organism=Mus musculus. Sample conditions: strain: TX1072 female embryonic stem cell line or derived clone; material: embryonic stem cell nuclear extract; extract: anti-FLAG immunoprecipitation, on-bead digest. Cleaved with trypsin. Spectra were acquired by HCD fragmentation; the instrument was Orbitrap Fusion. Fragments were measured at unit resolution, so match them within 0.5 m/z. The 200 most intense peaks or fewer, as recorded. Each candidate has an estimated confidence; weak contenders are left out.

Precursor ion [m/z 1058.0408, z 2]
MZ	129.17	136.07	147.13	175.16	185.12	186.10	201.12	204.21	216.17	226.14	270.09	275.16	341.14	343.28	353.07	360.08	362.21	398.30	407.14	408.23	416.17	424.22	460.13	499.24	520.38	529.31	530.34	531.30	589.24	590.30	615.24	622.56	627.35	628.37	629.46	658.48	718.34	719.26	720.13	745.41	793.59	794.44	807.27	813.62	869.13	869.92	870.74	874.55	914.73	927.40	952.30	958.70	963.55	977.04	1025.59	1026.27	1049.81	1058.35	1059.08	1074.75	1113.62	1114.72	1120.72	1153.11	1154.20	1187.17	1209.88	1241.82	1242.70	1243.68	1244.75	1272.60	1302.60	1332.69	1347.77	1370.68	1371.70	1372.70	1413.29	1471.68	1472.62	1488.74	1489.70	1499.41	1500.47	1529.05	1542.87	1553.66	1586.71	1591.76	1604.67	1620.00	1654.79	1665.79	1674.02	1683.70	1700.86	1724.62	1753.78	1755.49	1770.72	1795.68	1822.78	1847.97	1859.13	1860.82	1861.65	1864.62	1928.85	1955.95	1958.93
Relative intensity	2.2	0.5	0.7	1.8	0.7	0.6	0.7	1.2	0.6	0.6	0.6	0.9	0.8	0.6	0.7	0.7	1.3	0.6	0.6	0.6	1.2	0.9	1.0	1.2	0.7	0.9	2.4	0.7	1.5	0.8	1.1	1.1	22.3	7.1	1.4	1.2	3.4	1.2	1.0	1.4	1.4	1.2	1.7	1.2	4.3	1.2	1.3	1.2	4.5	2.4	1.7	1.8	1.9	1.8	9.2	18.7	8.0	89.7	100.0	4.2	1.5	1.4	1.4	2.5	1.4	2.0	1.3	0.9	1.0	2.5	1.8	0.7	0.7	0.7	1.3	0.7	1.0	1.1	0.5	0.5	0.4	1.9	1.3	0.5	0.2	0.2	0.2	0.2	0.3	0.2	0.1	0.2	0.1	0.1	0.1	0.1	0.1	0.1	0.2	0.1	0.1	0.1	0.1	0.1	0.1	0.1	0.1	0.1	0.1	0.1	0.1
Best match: LSSQLSEEKWNSVPPASAGK (0.99)
Elemental formula: C92H147N25O32 | Share of listed intensity explained: 17% | Bonds covered: 14 of 19 | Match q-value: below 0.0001 | Precursor neutral mass: 2114.067 Da | Residues whose order the peaks leave open: L1-S2, Q4-L5, S6-E7, S12-V13, P15-A16
Peak assignments: 129.17 (y1-H2O), 147.13 (y1), 201.12 (b2), 204.21 (y2), 270.09 (b3-H2O), 275.16 (y3), 362.21 (y4), 398.30 (b4-H2O), 529.31 (b5), 530.34 (y6), 531.30 (y6 M+1), 627.35 (y7), 628.37 (y7 M+1), 745.41 (b7), 813.62 (y9), 874.55 (b8), 914.73 (y17 2+), 927.40 (y10), 1113.62 (y11), 1241.82 (y12), 1302.60 (b11), 1370.68 (y13), 1371.70 (b12-H2O), 1372.70 (b12-NH3), 1471.68 (b13-NH3), 1472.62 (b13-NH3 M+1), 1488.74 (b13), 1489.70 (b13 M+1)